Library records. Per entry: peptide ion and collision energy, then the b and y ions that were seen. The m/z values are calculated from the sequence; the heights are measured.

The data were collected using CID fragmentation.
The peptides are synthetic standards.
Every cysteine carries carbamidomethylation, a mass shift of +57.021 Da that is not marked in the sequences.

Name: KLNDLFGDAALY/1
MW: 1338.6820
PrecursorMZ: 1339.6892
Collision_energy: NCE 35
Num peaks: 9
471.256 4 b4
584.340 4 b5
731.409 8 b6
788.430 4 b7
869.440 5 y8
903.457 36 b8
974.494 16 b9
1045.531 40 b10
1158.615 100 b11

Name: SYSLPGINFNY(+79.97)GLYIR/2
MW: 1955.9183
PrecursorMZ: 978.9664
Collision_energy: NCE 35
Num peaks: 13
451.266 2 y3
621.372 2 y5
705.334 1 y11²⁺
718.377 2 b7
753.861 100 y12²⁺
810.403 12 y13²⁺
853.919 5 y14²⁺
864.402 2 y6
1125.513 6 y8
1239.556 18 y9
1352.640 1 y10
1409.661 2 y11
1506.714 21 y12

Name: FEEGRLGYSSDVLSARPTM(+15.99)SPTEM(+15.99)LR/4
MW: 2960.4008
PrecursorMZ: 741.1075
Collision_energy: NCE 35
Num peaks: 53
277.118 4 b2
381.694 2 y6²⁺
406.161 2 b3
463.182 1 b4
476.730 2 b8²⁺
520.246 3 b9²⁺
541.273 3 y14³⁺
563.762 2 b10²⁺
564.281 3 y4
574.296 2 y15³⁺
589.960 2 b16³⁺
597.778 9 y10²⁺
612.638 4 y16³⁺
619.283 2 b5
621.275 25 b11²⁺
622.311 6 b17³⁺
641.648 2 y17³⁺
655.994 2 b18³⁺
665.329 3 y5
670.810 23 b12²⁺
675.829 7 y11²⁺
705.005 7 b19³⁺
711.347 34 y12²⁺
725.014 8 y19³⁺
727.352 17 b13²⁺
732.367 24 b6
754.863 79 y13²⁺
762.381 8 y6
770.868 13 b14²⁺
781.716 2 y21³⁺
789.389 3 b7
806.386 4 b15²⁺
811.405 100 y14²⁺
849.413 3 y7
852.756 5 y23³⁺
860.940 16 y15²⁺
884.437 10 b16²⁺
892.076 4 b24³⁺
895.771 32 y24³⁺
918.453 12 y16²⁺
929.770 2 b25³⁺
932.963 3 b17²⁺
938.785 6 y25³⁺
952.452 6 b8
961.969 7 y17²⁺
983.487 1 b18²⁺
996.449 2 y8
1005.485 5 y18²⁺
1039.484 3 b9
1057.005 2 b19²⁺
1100.521 3 b20²⁺
1241.543 3 b11
1340.612 2 b12

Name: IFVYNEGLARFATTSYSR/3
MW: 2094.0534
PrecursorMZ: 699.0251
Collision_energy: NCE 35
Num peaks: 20
261.160 10 b2
262.151 2 y2
360.228 4 b3
425.214 1 y3
512.246 2 y4
544.778 3 y9²⁺
580.296 3 y10²⁺
582.314 5 b10²⁺
613.294 3 y5
637.334 2 b5
655.848 2 b11²⁺
665.349 8 y12²⁺
714.342 6 y6
729.870 4 y13²⁺
785.379 2 y7
786.892 15 y14²⁺
868.424 46 y15²⁺
917.958 100 y16²⁺
932.447 3 y8
991.492 10 y17²⁺

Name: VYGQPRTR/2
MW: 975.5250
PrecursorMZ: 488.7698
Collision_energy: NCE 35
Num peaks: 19
175.119 44 y1
263.139 41 b2
265.164 15 y4²⁺
276.167 15 y2
320.160 21 b3
329.193 8 y5²⁺
351.190 6 b6²⁺
357.704 44 y6²⁺
401.714 19 b7²⁺
432.268 11 y3
439.236 100 y7²⁺
448.219 29 b4
529.320 72 y4
545.272 8 b5
657.379 6 y5
701.373 9 b6
714.401 29 y6
802.421 25 b7
877.464 4 y7

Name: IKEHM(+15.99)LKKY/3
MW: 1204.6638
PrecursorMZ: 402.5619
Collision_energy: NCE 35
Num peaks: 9
182.081 5 y1
310.176 5 y2
349.699 9 y5²⁺
384.707 100 b6²⁺
418.228 9 y6²⁺
482.750 68 y7²⁺
512.802 9 b8²⁺
546.797 50 y8²⁺
551.355 5 y4

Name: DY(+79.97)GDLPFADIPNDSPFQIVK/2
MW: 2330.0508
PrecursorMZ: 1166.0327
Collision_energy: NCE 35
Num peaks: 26
359.265 1 y3
416.085 1 b3
531.112 4 b4
644.196 10 b5
731.445 7 y6
818.477 13 y7
844.438 16 y15²⁺
888.318 9 b7
900.980 6 y16²⁺
933.504 4 y8
959.355 8 b8
987.004 2 y18²⁺
1047.547 2 y9
1074.382 16 b9
1108.519 1 y19²⁺
1144.600 100 y10
1187.466 30 b10
1257.684 18 y11
1372.711 15 y12
1398.561 2 b12
1443.748 12 y13
1513.588 6 b13
1590.816 1 y14
1600.620 3 b14
1687.869 33 y15
1972.800 1 b17

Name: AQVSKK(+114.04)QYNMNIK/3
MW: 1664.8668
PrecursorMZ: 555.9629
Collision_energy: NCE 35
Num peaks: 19
200.103 14 b2
299.171 6 b3
374.240 1 y3
378.722 1 b6²⁺
386.203 1 b4
442.751 4 b7²⁺
505.280 2 y4
524.283 6 b8²⁺
576.795 2 y8²⁺
619.323 6 y5
640.843 5 y9²⁺
646.824 1 b10²⁺
684.359 49 y10²⁺
703.846 2 b11²⁺
733.893 100 y11²⁺
756.436 1 b6
760.388 4 b12²⁺
782.387 8 y6
910.445 1 y7

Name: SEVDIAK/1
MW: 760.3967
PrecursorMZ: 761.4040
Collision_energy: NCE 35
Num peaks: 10
217.082 11 b2
218.150 4 y2
316.150 21 b3
331.234 45 y3
431.177 93 b4
446.261 34 y4
544.261 56 b5
545.329 100 y5
615.298 38 b6
674.372 2 y6

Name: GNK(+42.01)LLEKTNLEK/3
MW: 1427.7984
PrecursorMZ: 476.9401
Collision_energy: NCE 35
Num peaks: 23
147.113 2 y1
172.072 5 b2
276.155 2 y2
302.669 2 y5²⁺
342.177 16 b3
366.716 14 y6²⁺
389.239 6 y3
413.245 2 b7²⁺
431.237 20 y7²⁺
455.261 10 b4
463.769 4 b8²⁺
487.779 47 y8²⁺
503.282 7 y4
520.790 2 b9²⁺
544.322 62 y9²⁺
568.345 7 b5
577.332 3 b10²⁺
604.330 9 y5
629.374 100 y10²⁺
641.854 7 b11²⁺
686.396 2 y11²⁺
697.388 2 b6
732.425 1 y6

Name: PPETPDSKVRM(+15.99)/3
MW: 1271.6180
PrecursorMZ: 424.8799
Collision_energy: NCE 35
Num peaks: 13
166.053 5 y1
275.163 3 y4²⁺
322.154 8 y2
376.192 10 y6²⁺
475.242 5 y8²⁺
476.243 3 b9²⁺
522.256 3 b5
539.763 8 y9²⁺
549.318 3 y4
554.293 5 b10²⁺
588.290 38 y10²⁺
636.350 15 y5
637.283 100 b6

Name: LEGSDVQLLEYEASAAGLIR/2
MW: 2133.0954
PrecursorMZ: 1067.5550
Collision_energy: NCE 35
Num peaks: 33
401.287 6 y3
458.309 19 y4
525.783 2 y10²⁺
529.346 13 y5
600.383 24 y6
601.283 2 b6
687.415 37 y7
729.341 8 b7
758.452 50 y8
767.417 3 y14²⁺
816.951 6 y15²⁺
842.425 26 b8
874.465 11 y16²⁺
887.495 23 y9
917.981 3 y17²⁺
946.492 6 y18²⁺
955.509 31 b9
1050.558 59 y10
1084.552 3 b10
1179.600 100 y11
1247.615 4 b11
1292.684 68 y12
1376.658 10 b12
1405.769 38 y13
1447.695 27 b13
1533.827 19 y14
1534.727 4 b14
1605.764 7 b15
1632.896 3 y15
1676.801 5 b16
1733.823 4 b17
1891.976 12 y18
1959.991 4 b19